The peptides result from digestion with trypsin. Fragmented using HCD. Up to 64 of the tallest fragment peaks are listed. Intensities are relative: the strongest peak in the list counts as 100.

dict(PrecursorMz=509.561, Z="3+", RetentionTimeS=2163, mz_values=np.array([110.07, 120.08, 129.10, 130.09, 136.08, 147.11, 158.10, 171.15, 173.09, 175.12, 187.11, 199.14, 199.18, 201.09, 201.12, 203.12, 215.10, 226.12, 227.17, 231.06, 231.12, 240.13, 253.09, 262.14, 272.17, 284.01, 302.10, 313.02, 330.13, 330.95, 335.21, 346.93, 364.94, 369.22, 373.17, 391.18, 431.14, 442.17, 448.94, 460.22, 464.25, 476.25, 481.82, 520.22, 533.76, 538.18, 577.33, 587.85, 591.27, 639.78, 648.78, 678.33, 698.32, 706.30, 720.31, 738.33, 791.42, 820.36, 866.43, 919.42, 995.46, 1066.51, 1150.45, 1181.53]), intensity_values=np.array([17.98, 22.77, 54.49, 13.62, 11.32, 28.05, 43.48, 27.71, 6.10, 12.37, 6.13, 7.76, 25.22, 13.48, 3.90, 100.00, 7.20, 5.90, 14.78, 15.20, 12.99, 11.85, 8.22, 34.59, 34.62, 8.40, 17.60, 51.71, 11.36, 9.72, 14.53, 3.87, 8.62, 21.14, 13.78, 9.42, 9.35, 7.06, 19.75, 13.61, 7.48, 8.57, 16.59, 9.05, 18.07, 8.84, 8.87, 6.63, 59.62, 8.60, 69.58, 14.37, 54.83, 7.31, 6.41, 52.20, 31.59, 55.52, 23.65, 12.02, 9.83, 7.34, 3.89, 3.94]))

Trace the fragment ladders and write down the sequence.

The neutral mass calculated from the precursor m/z 509.561 and charge 3+ is 1525.661 Da.

y series | from C-terminus | start H2O + H+ (19.018):
y1 147.11: +128.09 = K
y2 262.14: +115.03 = D
y3 391.18: +129.04 = E
y4 520.22: +129.04 = E
y5 591.27: +71.05 = A
y6 738.33: +147.06 = F
y7 866.43: +128.10 = K
y8 995.46: +129.03 = E
y9 1066.51: +71.05 = A
y10 1181.53: +115.02 = D
Remaining mass between the last y ion and MH+: 345.14 = unidentified residues

Reading, N- to C-terminus: [345.14]DAEKFAEEDK (unresolved stretches are given as masses).

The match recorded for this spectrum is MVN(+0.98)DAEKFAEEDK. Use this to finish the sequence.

- MVN(+0.98): calculated 345.136, observed 345.14
Its calculated mass is 1525.661 Da, and the precursor gives 1525.661.

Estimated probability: 0.99
Peak identities: 120.08 is immonium F | 129.10 is y(1)-H2O | 130.09 is y(1)-NH3 | 147.11 is y(1) | 173.09 is internal AE-CO | 187.11 is internal VN(+0.98)-CO | 201.09 is internal AE | 203.12 is a(2) | 215.10 is internal VN(+0.98) | 231.06 is internal N(+0.98)D | 231.12 is b(2) | 262.14 is y(2) | 302.10 is internal N(+0.98)DA | 330.13 is internal VN(+0.98)D | 373.17 is y(3)-H2O | 391.18 is y(3) | 431.14 is internal N(+0.98)DAE | 476.25 is internal AEKF | 520.22 is y(4) | 533.76 is y(9)++ | 591.27 is y(5) | 639.78 is y(11)-H2O++ | 648.78 is y(11)++ | 698.32 is y(12)++ | 720.31 is y(6)-H2O | 738.33 is y(6) | 866.43 is y(7) | 995.46 is y(8) | 1066.51 is y(9) | 1181.53 is y(10)